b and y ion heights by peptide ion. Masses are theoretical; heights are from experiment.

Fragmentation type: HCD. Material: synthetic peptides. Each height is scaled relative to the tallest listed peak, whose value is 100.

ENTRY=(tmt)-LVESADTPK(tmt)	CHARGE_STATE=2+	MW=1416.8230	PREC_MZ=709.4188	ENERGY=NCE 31
#mass/charge;Relative (%);annotation
343.254;54;b(1)
376.276;28;y(1)
442.323;35;b(2)
473.328;67;y(2)
571.365;33;b(3)
574.376;87;y(3)
658.397;15;b(4)
689.403;11;y(4)
729.434;11;b(5)
760.440;13;y(5)
844.461;100;b(6)
847.472;26;y(6)
945.509;34;b(7)
976.515;32;y(7)
1075.583;38;y(8)

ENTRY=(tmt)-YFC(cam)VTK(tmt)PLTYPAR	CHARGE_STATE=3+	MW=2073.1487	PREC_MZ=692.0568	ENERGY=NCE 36
#mass/charge;Relative (%);annotation
175.119;69;y(1)
343.209;15;y(3)
393.234;38;b(1)
506.272;8;y(4)
540.302;15;b(2)
587.861;15;y(8)^2
607.320;15;y(5)
629.357;100;b(6)^2
638.385;15;y(9)^2
700.333;23;b(3)
734.425;23;b(8)^2
767.934;23;y(11)^2
784.949;46;b(9)^2
799.401;15;b(4)
817.457;85;y(7)
841.469;54;y(12)^2
866.481;38;b(10)^2
900.449;15;b(5)
950.526;31;b(12)^2
1275.762;8;y(9)

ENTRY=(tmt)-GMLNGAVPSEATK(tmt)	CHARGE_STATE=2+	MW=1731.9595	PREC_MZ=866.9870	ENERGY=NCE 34
#mass/charge;Relative (%);annotation
287.192;14;b(1)
376.276;31;y(1)
418.232;27;b(2)
477.323;16;y(2)
531.316;18;b(3)
548.361;24;y(3)
645.359;22;b(4)
677.403;4;y(4)
702.381;18;b(5)
764.435;6;y(5)
773.418;69;b(6)
861.488;100;y(6)
872.486;57;b(7)
960.556;12;y(7)
1031.593;4;y(8)
1088.615;8;y(9)
1185.614;4;b(10)
1202.658;6;y(10)
1315.742;2;y(11)

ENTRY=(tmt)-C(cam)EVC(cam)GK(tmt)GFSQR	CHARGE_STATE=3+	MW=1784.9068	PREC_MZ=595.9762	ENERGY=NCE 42
#mass/charge;Relative (%);annotation
175.119;100;y(1)
303.178;11;y(2)
390.210;57;y(3)
504.793;15;y(7)^2
519.243;89;b(2)
537.278;6;y(4)
584.808;17;y(8)^2
594.299;28;y(5)
596.815;34;b(6)^2
618.312;45;b(3)
625.325;47;b(7)^2
634.343;23;y(9)^2
698.859;38;b(8)^2
742.376;15;b(9)^2
778.343;13;b(4)
806.405;32;b(10)^2
835.364;11;b(5)
1008.579;4;y(7)
1168.609;9;y(8)

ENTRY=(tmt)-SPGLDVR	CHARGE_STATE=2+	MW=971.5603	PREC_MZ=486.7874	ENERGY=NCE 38
#mass/charge;Relative (%);annotation
175.119;34;y(1)
274.187;100;y(2)
317.202;24;b(1)
328.690;1;y(6)^2
389.214;2;y(3)
471.276;8;b(3)
559.320;2;y(5)
584.361;6;b(4)
656.373;13;y(6)
699.387;42;b(5)
798.456;3;b(6)

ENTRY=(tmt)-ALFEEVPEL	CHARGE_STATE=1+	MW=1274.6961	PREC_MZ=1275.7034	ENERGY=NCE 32
#mass/charge;Relative (%);annotation
301.207;12;b(1)
358.197;5;y(3)
414.291;18;b(2)
561.360;13;b(3)
690.402;24;b(4)
819.445;100;b(5)
918.513;49;b(6)
1015.566;1;b(7)
1144.609;3;b(8)

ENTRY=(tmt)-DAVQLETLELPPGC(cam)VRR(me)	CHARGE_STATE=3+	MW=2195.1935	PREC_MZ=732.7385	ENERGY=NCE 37
#mass/charge;Relative (%);annotation
189.135;100;y(1)
345.197;17;b(1)
379.708;16;y(6)^2
416.234;20;b(2)
428.235;95;y(7)^2
484.777;56;y(8)^2
515.303;35;b(3)
605.840;10;y(10)^2
643.361;67;b(4)
656.364;16;y(11)^2
756.445;30;b(5)
758.409;20;y(6)
855.462;54;y(7)
885.488;38;b(6)
890.991;5;y(15)^2
926.509;9;y(16)^2
986.536;35;b(7)
1004.540;12;b(16)^2
1099.620;12;b(8)
1228.662;24;b(9)

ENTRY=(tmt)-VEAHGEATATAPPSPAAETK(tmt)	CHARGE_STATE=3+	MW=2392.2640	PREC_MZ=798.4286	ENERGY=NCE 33
#mass/charge;Relative (%);annotation
333.692;3;b(4)^2
362.203;4;b(5)^2
376.276;4;y(1)
423.250;11;y(6)^2
426.724;19;b(6)^2
458.281;4;b(2)
462.243;22;b(7)^2
466.766;3;y(7)^2
477.323;9;y(2)
512.767;15;b(8)^2
515.293;5;y(8)^2
529.318;6;b(3)
548.285;10;b(9)^2
563.819;100;y(9)^2
598.809;6;b(10)^2
606.366;6;y(3)
634.328;5;b(11)^2
666.377;8;b(4)
677.403;7;y(4)
682.854;1;b(12)^2
723.399;2;b(5)
748.440;3;y(5)
845.493;18;y(6)
852.441;5;b(6)
923.478;4;b(7)
932.525;7;y(7)
1024.526;2;b(8)
1029.578;13;y(8)
1095.563;3;b(9)
1126.631;32;y(9)
1196.611;5;b(10)
1267.648;8;b(11)
1298.715;1;y(11)

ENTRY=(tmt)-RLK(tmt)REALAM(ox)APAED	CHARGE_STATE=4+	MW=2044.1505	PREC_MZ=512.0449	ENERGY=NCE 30
#mass/charge;Relative (%);annotation
134.045;31;y(1)
263.087;3;y(2)
431.177;1;y(4)
466.310;1;b(8)^3
515.322;8;b(9)^3
539.001;43;b(10)^3
571.352;13;b(11)^3
595.031;100;b(12)^3
638.045;65;b(13)^3
807.998;2;b(10)^2
892.042;1;b(12)^2

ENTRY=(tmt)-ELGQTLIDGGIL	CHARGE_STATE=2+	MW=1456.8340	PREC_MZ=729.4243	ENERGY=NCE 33
#mass/charge;Relative (%);annotation
132.102;4;y(1)
245.186;17;y(2)
359.213;8;b(1)
472.297;13;b(2)
529.318;7;b(3)
657.377;31;b(4)
758.425;74;b(5)
871.509;100;b(6)
984.593;32;b(7)
1099.620;25;b(8)
1156.641;9;b(9)
1213.663;92;b(10)

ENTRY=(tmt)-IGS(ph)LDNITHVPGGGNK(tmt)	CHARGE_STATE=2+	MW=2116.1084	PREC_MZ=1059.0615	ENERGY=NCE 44
#mass/charge;Relative (%);annotation
343.254;21;b(1)
376.276;17;y(1)
400.276;14;b(2)
490.319;7;y(2)
547.340;5;y(3)
604.362;8;y(4)
661.383;12;y(5)
758.436;100;y(6)
857.504;10;y(7)
909.428;2;b(6)
994.563;3;y(8)
1095.611;1;y(9)